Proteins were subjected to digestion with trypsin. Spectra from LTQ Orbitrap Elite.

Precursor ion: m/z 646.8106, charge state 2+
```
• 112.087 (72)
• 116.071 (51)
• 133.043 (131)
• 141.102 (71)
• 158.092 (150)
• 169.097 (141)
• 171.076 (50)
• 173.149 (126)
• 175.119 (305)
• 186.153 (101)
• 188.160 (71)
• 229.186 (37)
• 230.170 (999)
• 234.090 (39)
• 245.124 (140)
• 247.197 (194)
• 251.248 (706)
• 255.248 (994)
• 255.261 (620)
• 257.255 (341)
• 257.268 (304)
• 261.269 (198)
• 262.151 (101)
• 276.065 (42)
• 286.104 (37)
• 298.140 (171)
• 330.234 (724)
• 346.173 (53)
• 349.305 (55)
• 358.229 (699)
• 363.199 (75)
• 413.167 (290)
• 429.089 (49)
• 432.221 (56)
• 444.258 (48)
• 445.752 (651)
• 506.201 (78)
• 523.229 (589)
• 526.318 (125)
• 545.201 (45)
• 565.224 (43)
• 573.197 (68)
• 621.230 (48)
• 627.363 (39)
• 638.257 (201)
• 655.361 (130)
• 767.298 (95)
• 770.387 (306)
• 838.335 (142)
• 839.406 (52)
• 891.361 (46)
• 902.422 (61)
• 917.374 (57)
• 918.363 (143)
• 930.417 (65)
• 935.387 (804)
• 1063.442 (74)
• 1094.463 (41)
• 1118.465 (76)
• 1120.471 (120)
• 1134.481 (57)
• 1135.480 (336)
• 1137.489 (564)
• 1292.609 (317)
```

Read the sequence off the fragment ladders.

The precursor is at m/z 646.8106, its charge is 2+, and its neutral mass is 1291.607 Da.

Series: y; read from: C-terminus; start: water plus a proton (19.018):
y1 175.119: +156.101 = R
y2 262.151: +87.032 = S
y3 363.199: +101.048 = T
y4 523.229: +160.030 = C(+57.02)
y5 638.257: +115.028 = D
y6 767.298: +129.041 = E
y7 838.335: +71.037 = A
y8 935.387: +97.052 = P
Delta mass, final y ion to intact peptide (MH+): 357.23 = Q with the terminal +229.16

b ions, from the N-terminus, starting at a proton (1.007):
b1 358.229: +357.222 = Q with the terminal +229.16
b3 526.318: +168.089 = a gap (could be A + P, in either order)
b4 655.361: +129.043 = E
b5 770.387: +115.026 = D
b6 930.417: +160.030 = C(+57.02)
Step from the final b ion to the whole peptide (MH+ - H2O): 344.19 = a stretch of undetermined residues

The peptide that matches is [TMT6plex]-QPAEDC[Carbamidomethyl]TSR, with a calculated mass of 1291.603 Da.

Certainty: 99%
Assignments: Imm-R-NH3 at 112.09, Imm-C(cam) at 133.04, y1-NH3 at 158.09, y1 at 175.12, tag ion at 230.17, y2-NH3 at 245.12, y2 at 262.15, PAE internal at 298.14, a1 at 330.23, y3-NH3 at 346.17, b1 at 358.23, y3 at 363.20, PAED internal at 413.17, y4-NH3 at 506.20, y4 at 523.23, b3 at 526.32, PAEDC[Carbamidomethyl] internal at 573.20, y5-NH3 at 621.23, a4 at 627.36, y5 at 638.26, b4 at 655.36, y6 at 767.30, b5 at 770.39, y7 at 838.34, a6 at 902.42, y8-H2O at 917.37, y8-NH3 at 918.36, b6 at 930.42, y8 at 935.39, parent at 1292.61